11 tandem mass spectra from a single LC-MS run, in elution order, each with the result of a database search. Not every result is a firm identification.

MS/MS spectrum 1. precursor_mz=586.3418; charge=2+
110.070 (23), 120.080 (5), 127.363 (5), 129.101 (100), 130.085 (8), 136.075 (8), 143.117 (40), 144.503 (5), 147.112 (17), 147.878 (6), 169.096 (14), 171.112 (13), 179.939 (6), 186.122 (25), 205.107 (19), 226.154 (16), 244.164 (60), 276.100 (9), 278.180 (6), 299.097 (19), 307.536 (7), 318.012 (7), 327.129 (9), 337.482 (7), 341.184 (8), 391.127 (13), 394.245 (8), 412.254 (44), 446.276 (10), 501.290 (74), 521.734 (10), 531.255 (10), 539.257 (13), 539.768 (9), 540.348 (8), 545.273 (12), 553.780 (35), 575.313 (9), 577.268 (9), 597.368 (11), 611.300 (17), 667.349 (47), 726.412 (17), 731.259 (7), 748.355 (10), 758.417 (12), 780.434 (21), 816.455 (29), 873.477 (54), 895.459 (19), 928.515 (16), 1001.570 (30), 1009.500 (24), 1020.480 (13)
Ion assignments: 147.11 y1; 244.16 y2; 412.25 y4; 597.37 y5; 726.41 y6; 873.48 y7; 1001.57 y8; 501.29 y8^2; 171.11 b2; 446.28 b4; 575.31 b5; 928.52 b8; 129.10 y1-H2O; 130.09 y1-NH3; 226.15 y2-H2O; 394.25 y4-H2O; 143.12 a2; 120.08 imm. F
Candidate peptides:
- AVKFEK(cam)PAPK: 75%
- anything else: 25%

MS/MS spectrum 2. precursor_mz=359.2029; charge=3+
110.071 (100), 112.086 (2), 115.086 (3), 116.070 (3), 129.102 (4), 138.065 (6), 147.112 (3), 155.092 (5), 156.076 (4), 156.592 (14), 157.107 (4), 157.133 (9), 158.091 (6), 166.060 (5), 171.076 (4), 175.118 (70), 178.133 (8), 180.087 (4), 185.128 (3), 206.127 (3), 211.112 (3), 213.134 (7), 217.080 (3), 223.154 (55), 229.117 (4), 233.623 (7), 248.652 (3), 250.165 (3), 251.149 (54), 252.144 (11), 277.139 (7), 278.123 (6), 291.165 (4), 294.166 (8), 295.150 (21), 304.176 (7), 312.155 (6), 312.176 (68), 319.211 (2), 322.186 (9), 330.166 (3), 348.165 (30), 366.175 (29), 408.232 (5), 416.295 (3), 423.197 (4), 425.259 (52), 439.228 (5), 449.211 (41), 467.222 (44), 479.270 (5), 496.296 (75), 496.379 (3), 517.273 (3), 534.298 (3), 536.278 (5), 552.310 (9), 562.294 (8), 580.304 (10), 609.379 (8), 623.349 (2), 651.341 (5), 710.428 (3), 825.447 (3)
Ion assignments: 175.12 y1; 312.18 y2; 156.59 y2^2; 425.26 y3; 213.13 y3^2; 496.30 y4; 248.65 y4^2; 609.38 y5; 710.43 y6; 825.45 y7; 251.15 b2; 366.18 b3; 467.22 b4; 580.30 b5; 651.34 b6; 157.11 y1-H2O; 158.09 y1-NH3; 294.17 y2-H2O; 295.15 y2-NH3; 408.23 y3-NH3; 479.27 y4-NH3; 348.17 b3-H2O; 449.21 b4-H2O; 562.29 b5-H2O; 223.15 a2; 439.23 a4; 552.31 a5; 623.35 a6; 157.13 int LA-CO; 185.13 int LA; 217.08 int DT; 229.12 int ID; 312.16 int IDT-H2O; 322.19 int AIH; 330.17 int IDT; 110.07 imm. H; 112.09 imm. R-NH3
Candidate peptides:
- HIDTLAIHR: 99%
Cleavages seen: 7 of 8

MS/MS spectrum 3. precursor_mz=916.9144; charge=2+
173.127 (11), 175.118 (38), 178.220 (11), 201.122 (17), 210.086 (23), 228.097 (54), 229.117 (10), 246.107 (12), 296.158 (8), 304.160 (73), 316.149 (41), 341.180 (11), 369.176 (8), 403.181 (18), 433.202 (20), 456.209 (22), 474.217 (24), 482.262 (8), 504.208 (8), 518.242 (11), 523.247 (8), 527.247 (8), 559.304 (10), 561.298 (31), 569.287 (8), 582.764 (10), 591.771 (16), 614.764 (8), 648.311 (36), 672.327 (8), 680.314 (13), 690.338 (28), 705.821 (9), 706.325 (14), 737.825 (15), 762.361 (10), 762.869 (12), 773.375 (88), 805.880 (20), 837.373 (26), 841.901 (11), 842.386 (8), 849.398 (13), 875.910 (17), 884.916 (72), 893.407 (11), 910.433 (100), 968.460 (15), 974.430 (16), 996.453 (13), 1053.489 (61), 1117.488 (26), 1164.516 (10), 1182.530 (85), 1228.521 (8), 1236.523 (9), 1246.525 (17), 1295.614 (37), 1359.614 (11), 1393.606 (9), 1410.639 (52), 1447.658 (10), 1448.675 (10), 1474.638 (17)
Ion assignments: 175.12 y1; 304.16 y2; 433.20 y3; 561.30 y4; 690.34 y5; 837.37 y6; 974.43 y7; 1117.49 y8; 1246.53 y9; 1359.61 y10; 680.31 y10^2; 1474.64 y11; 737.83 y11^2; 246.11 b3; 474.22 b5; 996.45 b9; 672.33 y5-H2O; 773.38 y6-CH4SO; 910.43 y7-CH4SO; 1053.49 y8-CH4SO; 1182.53 y9-CH4SO; 1228.52 y9-H2O; 614.76 y9-H2O^2; 1295.61 y10-CH4SO; 648.31 y10-CH4SO^2; 1410.64 y11-CH4SO; 705.82 y11-CH4SO^2; 228.10 b3-H2O; 341.18 b4-H2O; 456.21 b5-H2O; 569.29 b6-H2O; 968.46 a9; 884.92 prec-CH4SO^2; 316.15 int SLD; 403.18 int SSLD; 523.25 int LEE(me)H; 706.33 y11-CH4SO^2 M+1
Candidate peptides:
- ASSLDLEE(me)HM(ox)EKEER: 90%
Cleavages seen: 12 of 14

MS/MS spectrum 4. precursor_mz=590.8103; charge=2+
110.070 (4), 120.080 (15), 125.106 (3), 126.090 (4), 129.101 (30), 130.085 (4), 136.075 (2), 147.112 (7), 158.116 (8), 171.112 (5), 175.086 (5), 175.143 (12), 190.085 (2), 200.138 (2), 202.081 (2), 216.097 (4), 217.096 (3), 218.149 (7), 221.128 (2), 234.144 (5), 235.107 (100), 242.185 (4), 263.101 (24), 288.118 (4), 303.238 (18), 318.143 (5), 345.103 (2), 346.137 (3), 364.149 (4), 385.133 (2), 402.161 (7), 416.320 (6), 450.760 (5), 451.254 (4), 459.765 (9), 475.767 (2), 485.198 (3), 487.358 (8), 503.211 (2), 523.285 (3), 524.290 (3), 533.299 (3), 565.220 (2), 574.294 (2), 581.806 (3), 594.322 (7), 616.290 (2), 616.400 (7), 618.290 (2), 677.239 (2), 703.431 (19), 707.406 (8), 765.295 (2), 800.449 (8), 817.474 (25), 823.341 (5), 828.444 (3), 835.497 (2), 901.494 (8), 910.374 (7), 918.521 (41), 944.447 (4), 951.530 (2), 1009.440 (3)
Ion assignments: 147.11 y1; 303.24 y2; 416.32 y3; 487.36 y4; 616.40 y5; 703.43 y6; 817.47 y7; 918.52 y8; 459.77 y8^2; 533.30 y9^2; 263.10 b2; 364.15 b3; 565.22 b5; 765.30 b7; 129.10 y1-H2O; 130.09 y1-NH3; 800.45 y7-NH3; 901.49 y8-NH3; 450.76 y8-H2O^2; 451.25 y8-NH3^2; 524.29 y9-H2O^2; 346.14 b3-H2O; 677.24 b6-NH3; 235.11 a2; 581.81 prec-H2O^2; 202.08 int NS; 216.10 int TN; 288.12 int SEA; 402.16 int NSEA; 120.08 imm. F
Candidate peptides:
- DFTNSEALK(me2)K: 90%
Cleavages seen: 9 of 9

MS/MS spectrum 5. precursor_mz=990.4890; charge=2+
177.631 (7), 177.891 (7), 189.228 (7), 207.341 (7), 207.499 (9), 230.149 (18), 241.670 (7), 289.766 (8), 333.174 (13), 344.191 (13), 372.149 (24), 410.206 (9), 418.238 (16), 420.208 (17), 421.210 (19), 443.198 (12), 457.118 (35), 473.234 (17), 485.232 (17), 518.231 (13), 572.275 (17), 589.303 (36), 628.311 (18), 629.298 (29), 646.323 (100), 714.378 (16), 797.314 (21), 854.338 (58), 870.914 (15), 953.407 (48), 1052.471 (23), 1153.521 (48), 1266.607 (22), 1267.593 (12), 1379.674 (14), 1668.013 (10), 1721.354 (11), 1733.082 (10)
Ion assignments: 418.24 y3; 589.30 y5; 646.32 y6; 797.31 y7; 854.34 y8; 953.41 y9; 1052.47 y10; 1153.52 y11; 1266.61 y12; 230.15 b2; 344.19 b3; 473.23 b4; 714.38 b6; 572.28 y5-NH3; 628.31 y6-H2O; 629.30 y6-NH3; 518.23 y10-NH3^2; 372.15 int NEQ; 443.20 int GNRD; 485.23 int NEQL
Candidate peptides:
- TKNEQLITVVGC(triox)GGNRDK: 90%
Cleavages seen: 12 of 17

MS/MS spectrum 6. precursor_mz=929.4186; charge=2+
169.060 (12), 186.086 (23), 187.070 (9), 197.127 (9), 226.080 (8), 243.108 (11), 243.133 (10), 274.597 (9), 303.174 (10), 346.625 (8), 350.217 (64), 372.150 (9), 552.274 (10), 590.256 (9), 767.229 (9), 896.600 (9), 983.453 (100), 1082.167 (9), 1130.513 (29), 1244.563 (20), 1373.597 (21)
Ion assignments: 350.22 y2; 552.27 y4; 983.45 y8; 1130.51 y9; 1244.56 y10; 1373.60 y11; 186.09 b2; 243.11 b3; 372.15 b4; 169.06 b2-NH3; 226.08 b3-NH3; 187.07 int GE; 243.13 int EI
Candidate peptides:
- GQGEIENFPGNYSDFR(me2): 90%
Cleavages seen: 9 of 15

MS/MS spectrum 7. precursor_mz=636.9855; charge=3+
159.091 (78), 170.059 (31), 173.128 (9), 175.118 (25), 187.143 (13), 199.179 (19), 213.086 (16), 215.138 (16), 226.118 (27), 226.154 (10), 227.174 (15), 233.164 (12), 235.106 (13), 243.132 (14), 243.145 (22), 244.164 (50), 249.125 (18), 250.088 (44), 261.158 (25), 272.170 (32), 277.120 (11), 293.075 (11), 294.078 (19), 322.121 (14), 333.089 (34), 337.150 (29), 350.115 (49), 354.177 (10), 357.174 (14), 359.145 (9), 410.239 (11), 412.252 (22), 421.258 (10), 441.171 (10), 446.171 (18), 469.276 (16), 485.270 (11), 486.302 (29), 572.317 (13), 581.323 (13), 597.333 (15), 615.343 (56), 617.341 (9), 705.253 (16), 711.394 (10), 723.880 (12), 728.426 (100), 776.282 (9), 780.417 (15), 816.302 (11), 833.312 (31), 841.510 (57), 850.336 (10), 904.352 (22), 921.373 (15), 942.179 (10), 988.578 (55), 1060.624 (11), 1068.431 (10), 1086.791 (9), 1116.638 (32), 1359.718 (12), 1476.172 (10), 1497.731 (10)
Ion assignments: 244.16 y2; 486.30 y4; 615.34 y5; 728.43 y6; 841.51 y7; 421.26 y7^2; 988.58 y8; 1116.64 y10; 1359.72 y13; 723.88 y14^2; 780.42 y15^2; 350.12 b2; 850.34 b8; 921.37 b9; 1068.43 b10; 226.15 y2-H2O; 469.28 y4-NH3; 597.33 y5-H2O; 711.39 y6-NH3; 412.25 y7-H2O^2; 322.12 a2; 199.18 int LL-CO; 215.14 int LE-CO; 227.17 int LL; 233.16 int FL-CO; 243.13 int LE; 243.15 int NK; 261.16 int FL; 357.17 int LEN; 485.27 int LENK; 159.09 imm. W
Candidate peptides:
- W(ox)M(ox)LSDGAGAFLLENKPK: 90%
Cleavages seen: 11 of 16

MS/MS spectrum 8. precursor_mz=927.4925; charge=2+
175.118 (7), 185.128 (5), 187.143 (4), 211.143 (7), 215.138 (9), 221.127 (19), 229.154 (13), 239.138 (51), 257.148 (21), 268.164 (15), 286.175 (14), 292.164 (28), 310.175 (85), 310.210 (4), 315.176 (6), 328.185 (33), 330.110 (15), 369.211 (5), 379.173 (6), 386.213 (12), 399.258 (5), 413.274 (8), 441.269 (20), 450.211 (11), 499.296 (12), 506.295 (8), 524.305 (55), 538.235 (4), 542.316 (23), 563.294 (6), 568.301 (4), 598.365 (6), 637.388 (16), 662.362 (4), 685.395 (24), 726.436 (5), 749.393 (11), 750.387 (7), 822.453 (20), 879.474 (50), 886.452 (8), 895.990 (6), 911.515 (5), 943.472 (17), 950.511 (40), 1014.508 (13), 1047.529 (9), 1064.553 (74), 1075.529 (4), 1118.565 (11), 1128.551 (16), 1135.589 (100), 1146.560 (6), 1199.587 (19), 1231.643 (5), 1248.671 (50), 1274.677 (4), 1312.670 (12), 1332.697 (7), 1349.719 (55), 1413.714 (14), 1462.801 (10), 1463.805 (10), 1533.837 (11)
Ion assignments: 175.12 y1; 379.17 y3; 450.21 y4; 563.29 y5; 662.36 y6; 749.39 y7; 886.45 y8; 943.47 y9; 1014.51 y10; 1128.55 y11; 1199.59 y12; 1312.67 y13; 1413.71 y14; 257.15 b2; 328.19 b3; 441.27 b4; 542.32 b5; 726.44 b7; 911.52 b9; 315.18 y3-CH4SO; 386.21 y4-CH4SO; 499.30 y5-CH4SO; 598.37 y6-CH4SO; 685.40 y7-CH4SO; 822.45 y8-CH4SO; 879.47 y9-CH4SO; 950.51 y10-CH4SO; 1064.55 y11-CH4SO; 1135.59 y12-CH4SO; 1248.67 y13-CH4SO; 1349.72 y14-CH4SO; 1462.80 y15-CH4SO; 1533.84 y16-CH4SO; 239.14 b2-H2O; 310.18 b3-H2O; 524.31 b5-H2O; 637.39 b6-H2O; 1274.68 b13-NH3; 229.15 a2; 413.27 a4; 185.13 int AL; 187.14 int LT-CO; 215.14 int LT; 268.16 int TAL-H2O; 286.18 int TAL; 399.26 int ALTL; 1463.81 y15-CH4SO M+1
Candidate peptides:
- (ac)-LTALTLANAGHSVIAGM(ox)R: 90%
Cleavages seen: 15 of 17

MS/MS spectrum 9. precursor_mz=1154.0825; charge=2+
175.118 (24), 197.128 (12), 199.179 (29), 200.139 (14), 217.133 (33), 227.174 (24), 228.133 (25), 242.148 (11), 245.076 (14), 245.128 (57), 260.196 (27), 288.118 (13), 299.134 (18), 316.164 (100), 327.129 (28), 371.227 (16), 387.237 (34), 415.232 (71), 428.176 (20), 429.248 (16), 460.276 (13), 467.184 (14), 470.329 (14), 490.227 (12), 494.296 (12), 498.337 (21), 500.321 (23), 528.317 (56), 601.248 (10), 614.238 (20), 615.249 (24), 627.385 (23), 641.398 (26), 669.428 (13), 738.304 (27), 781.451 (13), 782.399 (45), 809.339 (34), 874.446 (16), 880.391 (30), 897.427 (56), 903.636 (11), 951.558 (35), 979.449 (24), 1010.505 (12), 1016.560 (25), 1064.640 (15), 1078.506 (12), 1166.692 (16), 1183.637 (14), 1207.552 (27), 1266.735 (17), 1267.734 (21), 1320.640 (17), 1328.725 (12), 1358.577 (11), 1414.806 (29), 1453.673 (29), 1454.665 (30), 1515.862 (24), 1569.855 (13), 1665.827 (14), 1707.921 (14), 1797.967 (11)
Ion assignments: 260.20 y2; 460.28 y4; 874.45 y8; 1328.73 y12; 1569.86 y15; 245.08 b2; 601.25 b5; 738.30 b6; 809.34 b7; 979.45 b9; 1078.51 b10; 1207.55 b11; 1320.64 b12; 371.23 y3-H2O
Candidate peptides:
- DEN(deam)QLHAAVVELIALDDAEIK: 75%
- DENQ(deam)LHAAVVELIALDDAEIK: 20%

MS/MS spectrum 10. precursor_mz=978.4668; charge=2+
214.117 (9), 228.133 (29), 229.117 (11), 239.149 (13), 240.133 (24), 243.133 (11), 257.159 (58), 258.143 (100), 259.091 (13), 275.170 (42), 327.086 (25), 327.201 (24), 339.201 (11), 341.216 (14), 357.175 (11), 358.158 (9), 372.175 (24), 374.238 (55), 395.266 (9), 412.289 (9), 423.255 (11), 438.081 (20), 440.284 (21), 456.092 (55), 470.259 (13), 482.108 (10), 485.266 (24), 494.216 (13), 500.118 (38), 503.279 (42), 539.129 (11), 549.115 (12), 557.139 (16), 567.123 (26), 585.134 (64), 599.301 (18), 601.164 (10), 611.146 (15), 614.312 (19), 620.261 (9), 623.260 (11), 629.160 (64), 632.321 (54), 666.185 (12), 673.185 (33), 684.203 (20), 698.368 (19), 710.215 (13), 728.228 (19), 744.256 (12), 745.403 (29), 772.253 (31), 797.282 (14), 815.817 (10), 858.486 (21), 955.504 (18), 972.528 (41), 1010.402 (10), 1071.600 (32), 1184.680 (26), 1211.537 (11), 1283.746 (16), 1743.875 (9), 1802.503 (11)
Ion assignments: 275.17 y2; 374.24 y3; 503.28 y4; 632.32 y5; 745.40 y6; 858.49 y7; 972.53 y8; 1071.60 y9; 1184.68 y10; 1283.75 y11; 673.19 b6; 772.25 b7; 1211.54 b11; 257.16 y2-H2O; 258.14 y2-NH3; 485.27 y4-H2O; 614.31 y5-H2O; 955.50 y8-NH3; 744.26 a7; 214.12 int VN; 228.13 int NL; 229.12 int EV; 243.13 int IE; 259.09 int EE; 327.20 int LVN; 341.22 int NLI; 357.18 int EVQ; 358.16 int EEV; 372.18 int IEE; 440.28 int LVNL; 470.26 int NLIE
Candidate peptides:
- SDTDTEVLVNLIEEVQK plus an aluminium ion in place of three protons (+23.958 Da), site not determined: 90%

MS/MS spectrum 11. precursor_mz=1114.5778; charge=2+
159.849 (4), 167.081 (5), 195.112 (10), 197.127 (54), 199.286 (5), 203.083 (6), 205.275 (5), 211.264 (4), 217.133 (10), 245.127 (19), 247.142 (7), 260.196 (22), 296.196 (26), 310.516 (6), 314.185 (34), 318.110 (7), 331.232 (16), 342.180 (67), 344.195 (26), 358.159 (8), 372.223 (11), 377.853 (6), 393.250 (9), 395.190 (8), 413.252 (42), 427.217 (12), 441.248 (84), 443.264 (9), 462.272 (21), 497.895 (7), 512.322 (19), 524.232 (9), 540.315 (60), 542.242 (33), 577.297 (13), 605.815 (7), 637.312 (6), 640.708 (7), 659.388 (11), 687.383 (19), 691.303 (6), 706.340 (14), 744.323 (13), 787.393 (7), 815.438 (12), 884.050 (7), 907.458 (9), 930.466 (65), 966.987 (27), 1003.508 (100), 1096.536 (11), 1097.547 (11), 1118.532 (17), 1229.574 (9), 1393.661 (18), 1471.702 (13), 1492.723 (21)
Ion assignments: 260.20 y2; 331.23 y3; 462.27 y4; 577.30 y5; 706.34 y6; 1003.51 y9; 1118.53 y10; 1393.66 y12; 1492.72 y13; 966.99 y17^2; 197.13 b2; 296.20 b3; 393.25 b4; 1229.57 y11-NH3; 787.39 y14-H2O^2; 318.11 int DMA; 342.18 int PPF; 344.20 int PFV; 358.16 int LED; 427.22 int PSLE; 441.25 int VPPF; 443.26 int PFVV; 540.32 int PPFVV; 542.24 int PSLED; 687.38 int PPFVVF
Candidate peptides:
- (+26)-LGVPPFVVFQDPSLEDMALK: 85%
- anything else: 15%
Cleavages seen: 12 of 19

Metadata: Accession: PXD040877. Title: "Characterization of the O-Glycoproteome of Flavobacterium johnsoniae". The sample derives from Flavobacterium johnsoniae UW101. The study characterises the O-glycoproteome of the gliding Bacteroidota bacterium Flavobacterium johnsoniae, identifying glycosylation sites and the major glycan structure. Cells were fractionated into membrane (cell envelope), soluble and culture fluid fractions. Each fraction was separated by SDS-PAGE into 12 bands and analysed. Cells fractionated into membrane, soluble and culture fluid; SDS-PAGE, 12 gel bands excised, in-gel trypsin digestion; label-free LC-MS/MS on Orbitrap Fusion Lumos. Sample details: strain: UW101; material: soluble fraction; extract: SDS-PAGE gel bands, trypsin digest. Protein digestion was performed with trypsin. Run on Orbitrap Fusion Lumos.